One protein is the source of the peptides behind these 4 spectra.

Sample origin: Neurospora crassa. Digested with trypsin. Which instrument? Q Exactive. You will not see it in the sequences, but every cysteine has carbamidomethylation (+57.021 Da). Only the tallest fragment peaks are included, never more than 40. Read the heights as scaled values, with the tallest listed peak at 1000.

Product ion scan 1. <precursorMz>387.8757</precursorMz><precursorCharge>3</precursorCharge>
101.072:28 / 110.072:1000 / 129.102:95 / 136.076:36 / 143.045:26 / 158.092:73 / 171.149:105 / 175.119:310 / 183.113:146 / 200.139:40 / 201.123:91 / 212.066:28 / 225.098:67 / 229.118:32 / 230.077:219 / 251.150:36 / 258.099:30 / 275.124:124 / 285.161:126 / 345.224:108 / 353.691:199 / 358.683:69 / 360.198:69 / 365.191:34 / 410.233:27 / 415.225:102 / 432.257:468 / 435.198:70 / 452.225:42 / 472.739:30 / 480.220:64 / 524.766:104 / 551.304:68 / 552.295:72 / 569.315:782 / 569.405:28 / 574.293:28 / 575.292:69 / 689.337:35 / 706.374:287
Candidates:
* LDNLHHSGLR (very strong, 99%)
Peak assignments:
101.072:28 none / 110.072:1000 H immonium / 129.102:95 none / 136.076:36 none / 143.045:26 none / 158.092:73 y1-NH3 / 171.149:105 none / 175.119:310 y1 / 183.113:146 none / 200.139:40 none / 201.123:91 a2 / 212.066:28 none / 225.098:67 internal-HS / 229.118:32 b2 / 230.077:219 internal-DN / 251.150:36 internal-LH / 258.099:30 none / 275.124:124 internal-HH / 285.161:126 y5²⁺ / 345.224:108 y3 / 353.691:199 y6²⁺ / 358.683:69 none / 360.198:69 none / 365.191:34 internal-NLH / 410.233:27 y7²⁺ / 415.225:102 y4-NH3 / 432.257:468 y4 / 435.198:70 none / 452.225:42 none / 472.739:30 none / 480.220:64 internal-DNLH / 524.766:104 y9²⁺ / 551.304:68 y5-H2O / 552.295:72 none / 569.315:782 y5 / 569.405:28 none / 574.293:28 none / 575.292:69 b5-H2O / 689.337:35 none / 706.374:287 y6

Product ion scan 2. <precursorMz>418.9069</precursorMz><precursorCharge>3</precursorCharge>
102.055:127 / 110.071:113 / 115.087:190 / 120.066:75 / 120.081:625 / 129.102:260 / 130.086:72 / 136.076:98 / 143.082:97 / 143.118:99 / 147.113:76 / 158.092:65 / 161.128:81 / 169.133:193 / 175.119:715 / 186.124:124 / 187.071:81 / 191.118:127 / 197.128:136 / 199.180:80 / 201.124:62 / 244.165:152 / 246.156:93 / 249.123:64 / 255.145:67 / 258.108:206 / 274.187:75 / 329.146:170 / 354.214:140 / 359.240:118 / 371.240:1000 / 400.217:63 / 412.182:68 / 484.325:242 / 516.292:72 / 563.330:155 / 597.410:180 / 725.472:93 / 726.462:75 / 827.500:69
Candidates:
* AADAVTEIIPVR (very strong, 99%)
Peak assignments:
102.055:127 E immonium / 110.071:113 none / 115.087:190 a2 / 120.066:75 none / 120.081:625 none / 129.102:260 none / 130.086:72 none / 136.076:98 none / 143.082:97 b2 / 143.118:99 none / 147.113:76 none / 158.092:65 y1-NH3 / 161.128:81 none / 169.133:193 internal-PV-CO / 175.119:715 y1 / 186.124:124 y3²⁺ / 187.071:81 internal-AD / 191.118:127 none / 197.128:136 internal-PV / 199.180:80 none / 201.124:62 internal-VT / 244.165:152 none / 246.156:93 none / 249.123:64 none / 255.145:67 none / 258.108:206 b3 / 274.187:75 y2 / 329.146:170 b4 / 354.214:140 y3-NH3 / 359.240:118 none / 371.240:1000 y3 / 400.217:63 none / 412.182:68 none / 484.325:242 y4 / 516.292:72 none / 563.330:155 none / 597.410:180 y5 / 725.472:93 none / 726.462:75 none / 827.500:69 y7

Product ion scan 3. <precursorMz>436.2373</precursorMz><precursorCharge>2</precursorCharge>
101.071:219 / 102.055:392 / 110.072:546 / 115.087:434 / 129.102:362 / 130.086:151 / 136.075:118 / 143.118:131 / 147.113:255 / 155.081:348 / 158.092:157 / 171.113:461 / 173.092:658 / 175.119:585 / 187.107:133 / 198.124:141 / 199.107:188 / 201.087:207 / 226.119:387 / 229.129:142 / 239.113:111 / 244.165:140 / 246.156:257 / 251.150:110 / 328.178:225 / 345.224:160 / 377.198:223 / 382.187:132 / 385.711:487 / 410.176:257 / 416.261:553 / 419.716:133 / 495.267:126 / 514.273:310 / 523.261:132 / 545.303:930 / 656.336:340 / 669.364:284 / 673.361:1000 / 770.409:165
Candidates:
* TPQEAVAR (very strong, 99%)
Peak assignments:
101.071:219 Q immonium / 102.055:392 E immonium / 110.072:546 none / 115.087:434 none / 129.102:362 none / 130.086:151 none / 136.075:118 none / 143.118:131 none / 147.113:255 none / 155.081:348 none / 158.092:157 y1-NH3 / 171.113:461 a2 / 173.092:658 internal-EA-CO / 175.119:585 y1 / 187.107:133 none / 198.124:141 internal-PQ-CO / 199.107:188 b2 / 201.087:207 internal-EA / 226.119:387 internal-PQ / 229.129:142 y2-NH3 / 239.113:111 none / 244.165:140 none / 246.156:257 y2 / 251.150:110 none / 328.178:225 y6-H2O²⁺ / 345.224:160 y3 / 377.198:223 y7-NH3²⁺ / 382.187:132 none / 385.711:487 y7²⁺ / 410.176:257 none / 416.261:553 y4 / 419.716:133 none / 495.267:126 none / 514.273:310 none / 523.261:132 none / 545.303:930 y5 / 656.336:340 y6-NH3 / 669.364:284 none / 673.361:1000 y6 / 770.409:165 y7

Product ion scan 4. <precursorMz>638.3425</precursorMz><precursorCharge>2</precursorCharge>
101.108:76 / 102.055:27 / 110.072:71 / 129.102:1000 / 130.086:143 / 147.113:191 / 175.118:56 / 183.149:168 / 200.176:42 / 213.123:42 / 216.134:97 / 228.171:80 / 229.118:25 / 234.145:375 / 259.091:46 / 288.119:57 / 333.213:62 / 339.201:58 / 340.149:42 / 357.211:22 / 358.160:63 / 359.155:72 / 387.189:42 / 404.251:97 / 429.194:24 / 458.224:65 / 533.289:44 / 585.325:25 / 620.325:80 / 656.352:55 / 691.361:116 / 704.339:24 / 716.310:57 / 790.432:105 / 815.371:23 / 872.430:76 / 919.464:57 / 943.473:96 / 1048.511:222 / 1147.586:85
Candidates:
* KVEEVASEAVSK (very strong, 99%)
Peak assignments:
101.108:76 a1 / 102.055:27 E immonium / 110.072:71 none / 129.102:1000 y1-H2O / 130.086:143 y1-NH3 / 147.113:191 y1 / 175.118:56 none / 183.149:168 none / 200.176:42 a2 / 213.123:42 none / 216.134:97 y2-H2O / 228.171:80 b2 / 229.118:25 internal-VE / 234.145:375 y2 / 259.091:46 internal-EE / 288.119:57 internal-ASE / 333.213:62 y3 / 339.201:58 b3-H2O / 340.149:42 internal-VEE-H2O / 357.211:22 b3 / 358.160:63 internal-VEE / 359.155:72 internal-ASEA / 387.189:42 internal-EVAS / 404.251:97 y4 / 429.194:24 none / 458.224:65 none / 533.289:44 y5 / 585.325:25 b5 / 620.325:80 y6 / 656.352:55 none / 691.361:116 y7 / 704.339:24 none / 716.310:57 none / 790.432:105 y8 / 815.371:23 none / 872.430:76 b8 / 919.464:57 y9 / 943.473:96 b9 / 1048.511:222 y10 / 1147.586:85 y11

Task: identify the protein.
Sulfite reductase [NADPH] subunit beta (cys-4, Q7S8U6).